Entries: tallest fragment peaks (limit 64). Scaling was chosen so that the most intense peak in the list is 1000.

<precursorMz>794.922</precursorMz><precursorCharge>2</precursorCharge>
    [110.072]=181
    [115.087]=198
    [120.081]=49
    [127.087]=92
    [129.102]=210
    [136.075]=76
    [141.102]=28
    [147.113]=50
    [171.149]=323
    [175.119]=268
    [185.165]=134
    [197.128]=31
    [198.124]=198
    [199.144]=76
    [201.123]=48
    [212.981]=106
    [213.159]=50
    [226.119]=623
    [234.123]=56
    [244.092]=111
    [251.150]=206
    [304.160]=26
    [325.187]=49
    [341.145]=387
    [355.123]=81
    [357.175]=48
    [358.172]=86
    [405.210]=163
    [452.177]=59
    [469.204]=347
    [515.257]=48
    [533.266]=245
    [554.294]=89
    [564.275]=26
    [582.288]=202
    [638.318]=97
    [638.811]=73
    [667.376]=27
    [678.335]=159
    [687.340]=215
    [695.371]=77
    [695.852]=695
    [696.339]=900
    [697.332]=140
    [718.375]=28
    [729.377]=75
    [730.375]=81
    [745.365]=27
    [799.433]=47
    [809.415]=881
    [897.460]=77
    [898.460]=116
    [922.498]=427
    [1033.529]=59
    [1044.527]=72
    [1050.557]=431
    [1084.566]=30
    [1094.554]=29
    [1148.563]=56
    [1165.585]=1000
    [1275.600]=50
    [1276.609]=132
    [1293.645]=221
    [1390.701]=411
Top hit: VVPQDQILYQTER
Posterior probability: 0.99
Not ruled out: -
Theoretical neutral mass: 1587.8257 Da | Share of listed intensity explained: 69% | Protein match: Malectin domain-containing protein (DPMN_010685, A0A9D4N2H7) | Location: 82-94 | Protein's organism: Dreissena polymorpha | Neutral mass: 1587.829 Da
Identified fragments: 1165.585 y_9 | 809.415 y_6 | 695.852 y_11 2+ | 226.119 int PQ | 1050.557 y_8 | 922.498 y_7 | 1390.701 y_11 | 341.145 int PQD | 469.204 int PQDQ | 171.149 a_2 | 175.119 y_1 | 533.266 y_4 | 1293.645 y_10 | 687.340 y_11-NH3 2+ | 582.288 int PQDQI | 198.124 int PQ-CO | 405.210 y_3 | 1276.609 y_10-NH3 | 244.092 int QD | 638.318 y_10-H2O 2+ | 695.371 int PQDQIL | 199.144 b_2 | 136.075 Y immonium | 638.811 y_10-NH3 2+ | 1033.529 y_8-NH3 | 1148.563 y_9-NH3 | 325.187 int VPQ | 357.175 int DQI | 515.257 y_4-H2O | 197.128 int VP | 304.160 y_2

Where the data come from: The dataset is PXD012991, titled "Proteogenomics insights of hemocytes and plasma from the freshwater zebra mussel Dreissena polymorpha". Organism: Dreissena polymorpha. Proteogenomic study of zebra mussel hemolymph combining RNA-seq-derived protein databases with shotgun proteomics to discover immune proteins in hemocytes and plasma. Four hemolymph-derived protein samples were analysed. Peptides were produced with trypsin as the protease. Instrument for these spectra: Q Exactive.